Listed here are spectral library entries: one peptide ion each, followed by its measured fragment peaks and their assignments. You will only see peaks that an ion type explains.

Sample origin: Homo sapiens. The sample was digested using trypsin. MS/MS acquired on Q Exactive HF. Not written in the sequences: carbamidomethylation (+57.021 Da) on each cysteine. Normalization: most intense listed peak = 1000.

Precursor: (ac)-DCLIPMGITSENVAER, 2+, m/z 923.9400
ion 175.119: 81 <y1>
ion 286.122: 23 <PMG internal>
ion 300.066: 20 <b2-H2O>
ion 318.076: 337 <b2>
ion 403.164: 25 <a3>
ion 431.160: 245 <b3>
ion 544.242: 25 <b4>
ion 588.312: 38 <y5>
ion 652.320: 80 <y12++>
ion 905.431: 137 <y8>
ion 1018.511: 28 <y9>
ion 1075.528: 125 <y10>
ion 1303.630: 1000 <y12>
ion 1416.706: 33 <y13>
Estimated probability: 85%